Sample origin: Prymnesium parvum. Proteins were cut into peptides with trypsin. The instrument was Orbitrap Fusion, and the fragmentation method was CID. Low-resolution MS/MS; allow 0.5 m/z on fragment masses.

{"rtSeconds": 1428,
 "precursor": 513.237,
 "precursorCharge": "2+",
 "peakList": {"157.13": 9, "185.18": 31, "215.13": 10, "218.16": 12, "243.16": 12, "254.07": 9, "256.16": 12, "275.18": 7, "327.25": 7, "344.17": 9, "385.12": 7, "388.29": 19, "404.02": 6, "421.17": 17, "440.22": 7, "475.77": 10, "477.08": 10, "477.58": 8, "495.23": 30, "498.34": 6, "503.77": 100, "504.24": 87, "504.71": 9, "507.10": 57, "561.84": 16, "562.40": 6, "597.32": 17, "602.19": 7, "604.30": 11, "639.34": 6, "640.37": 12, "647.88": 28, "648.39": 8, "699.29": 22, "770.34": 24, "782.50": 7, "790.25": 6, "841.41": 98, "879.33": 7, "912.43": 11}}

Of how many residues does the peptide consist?
It contains 9 residues.

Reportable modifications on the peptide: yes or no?
Yes, report carbamidomethylation on C6.

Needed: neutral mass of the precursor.
The calculation (m/z − 1.00728) × 2 returns 1024.459 Da.

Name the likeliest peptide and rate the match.
LAAANC(cam)YDK (confidence 99%)

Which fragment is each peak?
a2 at 157.13; b2 at 185.18; b3 at 256.16; b4 at 327.25; y7^2+ at 421.17; precursor-H2O^2+ at 503.77; y5 at 699.29; y6 at 770.34; y7 at 841.41; b8 at 879.33; y8 at 912.43

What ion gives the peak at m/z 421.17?
The m/z 421.17 peak is y7^2+, meaning the last 7 residues (AANCYDK), charge 2+.

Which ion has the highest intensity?
The signal at m/z 503.77 corresponds to precursor-H2O^2+, namely the whole peptide after loss of water.

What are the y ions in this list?
y5, y6, y7 and y8.

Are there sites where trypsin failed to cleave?
None were missed.